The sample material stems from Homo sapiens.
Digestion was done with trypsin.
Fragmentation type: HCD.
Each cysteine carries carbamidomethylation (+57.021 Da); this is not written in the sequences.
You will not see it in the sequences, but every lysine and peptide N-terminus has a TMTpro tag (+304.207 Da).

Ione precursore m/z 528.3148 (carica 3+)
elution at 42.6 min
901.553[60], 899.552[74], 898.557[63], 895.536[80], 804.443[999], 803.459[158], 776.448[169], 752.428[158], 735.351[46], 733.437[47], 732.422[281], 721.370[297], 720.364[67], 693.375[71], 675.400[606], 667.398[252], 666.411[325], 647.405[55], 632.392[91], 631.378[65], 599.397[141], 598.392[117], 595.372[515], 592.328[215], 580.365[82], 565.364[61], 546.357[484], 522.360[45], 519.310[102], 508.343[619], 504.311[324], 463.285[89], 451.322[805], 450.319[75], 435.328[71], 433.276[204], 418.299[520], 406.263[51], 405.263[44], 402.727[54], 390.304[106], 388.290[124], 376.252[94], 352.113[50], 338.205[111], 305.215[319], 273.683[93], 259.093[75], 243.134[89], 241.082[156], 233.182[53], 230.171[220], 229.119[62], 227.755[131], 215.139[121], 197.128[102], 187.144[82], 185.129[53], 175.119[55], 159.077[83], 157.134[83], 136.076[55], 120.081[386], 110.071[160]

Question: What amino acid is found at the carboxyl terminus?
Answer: The residue is lysine (K).

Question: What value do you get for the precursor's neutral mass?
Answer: It is 1581.923 Da, since (m/z − 1.00728) × 3 gives that value.

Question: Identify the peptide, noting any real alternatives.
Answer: LQEELASGK (confidence 0.99)

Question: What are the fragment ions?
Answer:
804.443 → b4
451.322 → y1
508.343 → y2
675.400 → b3
418.299 → b1
595.372 → y3
546.357 → b2
666.411 → y4
305.215 → whole tag
776.448 → a4
241.082 → EE-H2O internal
215.139 → EL-CO internal
390.304 → a1
243.134 → EL internal
157.134 → LA-CO internal
159.077 → AS internal
259.093 → EE internal
647.405 → a3
185.129 → LA internal

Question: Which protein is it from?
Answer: Pre-mRNA-splicing factor SLU7 (SLU7, O95391), residues 200 to 208.

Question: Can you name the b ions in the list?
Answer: b1, b2, b3 and b4.

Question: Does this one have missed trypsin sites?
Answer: No missed sites.

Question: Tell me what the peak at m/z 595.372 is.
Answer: m/z 595.372 represents y3, namely the last 3 residues (SGK), charge 1+.